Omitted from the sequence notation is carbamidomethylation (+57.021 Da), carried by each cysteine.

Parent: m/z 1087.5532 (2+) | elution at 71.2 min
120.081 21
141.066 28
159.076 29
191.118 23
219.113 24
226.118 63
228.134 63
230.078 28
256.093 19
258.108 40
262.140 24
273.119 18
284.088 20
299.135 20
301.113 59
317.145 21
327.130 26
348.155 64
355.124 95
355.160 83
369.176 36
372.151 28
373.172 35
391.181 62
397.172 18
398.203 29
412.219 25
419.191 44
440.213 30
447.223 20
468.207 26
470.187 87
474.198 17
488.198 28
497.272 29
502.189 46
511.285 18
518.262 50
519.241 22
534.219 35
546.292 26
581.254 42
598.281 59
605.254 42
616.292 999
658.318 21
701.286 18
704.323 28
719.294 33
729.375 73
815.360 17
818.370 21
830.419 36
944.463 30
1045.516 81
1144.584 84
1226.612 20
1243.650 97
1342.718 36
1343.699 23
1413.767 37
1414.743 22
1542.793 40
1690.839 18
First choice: INN(deam)AAFEAVVVTNTIPQEDK (90%); IN(deam)NAAFEAVVVTNTIPQEDK (10%)
Theoretical neutral mass: 2173.0903 Da | Error: +0.7 ppm | Matched intensity: 74% | Bonds covered: 14 of 19 | From protein: Ribose-phosphate pyrophosphokinase 2 (PRPS2, P11908) | Location: 261-280 | Protein's organism: Homo sapiens | Measured neutral mass: 2173.092 Da | Order not fixed by the main ion series: I1-N2, N3-F6, D19-K20
Interpreted peaks (best match): 616.292 y5, 1243.650 y11, 470.187 internal PQED, 1144.584 y10, 355.160 internal PQE, 1045.516 y9, 729.375 y6, 348.155 internal AFE, 228.134 b2, 226.118 internal PQ, 391.181 y3, 598.281 y5-H2O, 301.113 internal NN(deam)A, 419.191 internal AAFE, 1542.793 y14, 258.108 internal QE, 1413.767 y13, 830.419 y7, 1342.718 y12, 373.172 y3-H2O, 944.463 y8, 230.078 internal NN(deam), 372.151 internal NN(deam)AA, 468.207 b5-NH3, 219.113 internal AF, 262.140 y2, 191.118 internal AF-CO, 519.241 y4, 120.081 imm(F), 317.145 internal TNT, 447.223 internal FEAV, 1226.612 y11-NH3, 299.135 internal TNT-H2O, 397.172 b4-NH3, 815.360 b8-NH3

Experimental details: Sample: Homo sapiens. Sample conditions: clinical group: histologically normal; time: adult; material: testis; extract: basic reversed-phase peptide fractionation; method: basic reversed-phase fractionation, LTQ Orbitrap Elite; fraction: 08. The protease used was trypsin. Fragmentation method: HCD.